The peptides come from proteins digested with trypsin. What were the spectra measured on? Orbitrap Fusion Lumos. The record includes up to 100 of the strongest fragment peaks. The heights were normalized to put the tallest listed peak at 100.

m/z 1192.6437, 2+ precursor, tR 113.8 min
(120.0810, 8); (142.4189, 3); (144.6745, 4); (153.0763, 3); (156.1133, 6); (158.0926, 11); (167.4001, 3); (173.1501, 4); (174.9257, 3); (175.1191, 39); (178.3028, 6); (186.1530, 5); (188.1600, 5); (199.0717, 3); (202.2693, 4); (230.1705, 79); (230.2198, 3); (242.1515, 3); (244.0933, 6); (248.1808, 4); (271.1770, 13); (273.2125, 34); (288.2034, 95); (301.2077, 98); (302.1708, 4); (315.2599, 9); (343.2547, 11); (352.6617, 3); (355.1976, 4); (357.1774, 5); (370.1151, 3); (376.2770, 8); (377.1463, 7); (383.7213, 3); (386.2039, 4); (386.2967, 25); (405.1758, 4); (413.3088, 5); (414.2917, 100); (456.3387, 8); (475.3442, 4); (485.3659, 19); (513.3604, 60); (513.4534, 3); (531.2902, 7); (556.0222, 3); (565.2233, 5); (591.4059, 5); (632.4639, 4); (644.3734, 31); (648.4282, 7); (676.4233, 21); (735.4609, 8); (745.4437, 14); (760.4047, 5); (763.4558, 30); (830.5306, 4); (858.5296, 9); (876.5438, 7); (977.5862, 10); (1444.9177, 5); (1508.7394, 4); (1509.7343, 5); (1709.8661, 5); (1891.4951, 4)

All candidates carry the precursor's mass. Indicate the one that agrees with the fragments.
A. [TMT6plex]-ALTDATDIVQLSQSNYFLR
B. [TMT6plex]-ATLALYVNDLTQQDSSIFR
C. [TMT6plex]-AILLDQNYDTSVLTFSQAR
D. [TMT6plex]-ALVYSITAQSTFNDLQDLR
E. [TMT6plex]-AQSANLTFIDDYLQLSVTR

D.

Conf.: high, 99%
Ion assignments: immonium F = 120.0810 | y1-NH3 = 158.0926 | y1 = 175.1191 | cleaved tag = 230.1705 | internal-LQ = 242.1515 | internal-QD = 244.0933 | y2-NH3 = 271.1770 | a1 = 273.2125 | y2 = 288.2034 | b1 = 301.2077 | internal-SIT = 302.1708 | internal-DLQ = 357.1774 | internal-FND = 377.1463 | y3-NH3 = 386.2039 | a2 = 386.2967 | b2 = 414.2917 | a3 = 485.3659 | b3 = 513.3604 | y4 = 531.2902 | y5 = 644.3734 | a4 = 648.4282 | b4 = 676.4233 | a5 = 735.4609 | b5-H2O = 745.4437 | b5 = 763.4558 | b6-H2O = 858.5296 | b6 = 876.5438 | b7 = 977.5862 | y13 = 1508.7394 | y13 isotope = 1509.7343